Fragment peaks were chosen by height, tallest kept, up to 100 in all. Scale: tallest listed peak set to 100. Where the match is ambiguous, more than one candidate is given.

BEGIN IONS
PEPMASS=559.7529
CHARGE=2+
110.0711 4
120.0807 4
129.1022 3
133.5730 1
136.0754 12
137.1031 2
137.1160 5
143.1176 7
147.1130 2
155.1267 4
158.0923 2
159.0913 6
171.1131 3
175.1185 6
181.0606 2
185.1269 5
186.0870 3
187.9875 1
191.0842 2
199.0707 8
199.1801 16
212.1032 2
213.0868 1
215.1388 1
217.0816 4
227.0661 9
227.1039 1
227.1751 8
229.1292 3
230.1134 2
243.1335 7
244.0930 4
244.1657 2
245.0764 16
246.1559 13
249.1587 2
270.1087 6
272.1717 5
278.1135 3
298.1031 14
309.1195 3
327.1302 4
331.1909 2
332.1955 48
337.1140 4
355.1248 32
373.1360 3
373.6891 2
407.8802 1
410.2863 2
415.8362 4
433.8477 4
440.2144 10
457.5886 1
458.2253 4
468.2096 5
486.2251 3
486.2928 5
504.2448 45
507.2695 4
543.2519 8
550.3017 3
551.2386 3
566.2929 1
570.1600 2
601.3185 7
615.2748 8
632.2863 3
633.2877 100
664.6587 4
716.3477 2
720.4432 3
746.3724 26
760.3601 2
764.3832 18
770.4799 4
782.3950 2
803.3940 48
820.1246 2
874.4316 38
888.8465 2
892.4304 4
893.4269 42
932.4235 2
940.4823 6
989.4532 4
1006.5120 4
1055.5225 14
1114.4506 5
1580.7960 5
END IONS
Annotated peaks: 185.1269 is y(1) +R(+10.01) | 332.1955 is y(2) +F | 504.2448 is y(4) +GD | 633.2877 is y(5) +E | 746.3724 is y(6) +L | 373.6891 is y(6)^2 | 803.3940 is y(7) +G | 874.4316 is y(8) +A | 989.4532 is y(9) +D | 245.0764 is b(2) +ED | 373.1360 is b(4) +AG | 486.2251 is b(5) +L | 615.2748 is y(5)-H2O | 227.0661 is b(2)-H2O | 298.1031 is b(3)-H2O | 355.1248 is b(4)-H2O | 468.2096 is b(5)-H2O | 217.0816 is a(2) | 458.2253 is a(5) | 551.2386 is prec-NH3^2 | 143.1176 is int. GL-CO | 171.1131 is int. GL | 215.1388 is int. LE-CO | 243.1335 is int. LE | 244.0930 is int. DAG | 120.0807 is immonium F
Peptide call: EDAGLEGDFR(+10.01) - 99%
Formula: C40[13C]6H69N9[15N]4O19
Calculated mass: 1117.4915 Da
Explained intensity: 59%
Backbone bonds with an ion: 8 of 9
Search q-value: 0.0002
From protein: Tyrosine-protein kinase Fgr (FGR, P09769)
Observed mass: 1117.491 Da

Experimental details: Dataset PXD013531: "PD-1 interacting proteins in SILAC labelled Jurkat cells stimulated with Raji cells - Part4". The sample comes from Homo sapiens. The sample: strain: Jurkat T cells with heavy-labelled Raji B cells; material: PD-1-OST affinity-purified complexes from cell lysate; extract: Strep-Tactin affinity purification. enzyme=trypsin. Analysis was carried out on Orbitrap Fusion Lumos. These are deconvoluted peaks, so an ion of higher charge, the precursor included, can appear at its 1+ m/z.